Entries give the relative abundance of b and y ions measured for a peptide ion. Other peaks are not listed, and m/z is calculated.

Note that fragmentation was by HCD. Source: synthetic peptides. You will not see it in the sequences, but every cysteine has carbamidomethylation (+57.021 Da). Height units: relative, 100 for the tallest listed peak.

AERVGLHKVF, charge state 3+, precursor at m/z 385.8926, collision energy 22
166.086; 56 y1
201.087; 4 b2
257.143; 3 b5++
265.155; 4 y2
265.658; 39 y4++
313.685; 3 b6++
322.200; 7 y5++
350.711; 5 y6++
357.188; 4 b3
382.214; 15 b7++
393.250; 17 y3
400.245; 2 y7++
446.262; 79 b8++
456.257; 3 b4
478.295; 20 y8++
495.796; 100 b9++
513.278; 29 b5
530.309; 32 y4
542.817; 30 y9++
626.362; 23 b6
643.393; 2 y5
700.414; 2 y6
763.421; 6 b7

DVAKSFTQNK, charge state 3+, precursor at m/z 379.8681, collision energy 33
147.113; 99 y1
195.111; 7 y3++
215.103; 18 b2
261.156; 45 y2
389.214; 20 y3
426.732; 18 y7++
462.251; 23 y8++
490.262; 39 y4
637.330; 18 y5
724.362; 100 y6

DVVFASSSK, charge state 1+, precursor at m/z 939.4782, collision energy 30
215.103; 53 b2
234.145; 26 y2
314.171; 100 b3
321.177; 49 y3
408.209; 94 y4
461.239; 51 b4
479.246; 70 y5
532.277; 42 b5
626.314; 88 y6
725.383; 34 y7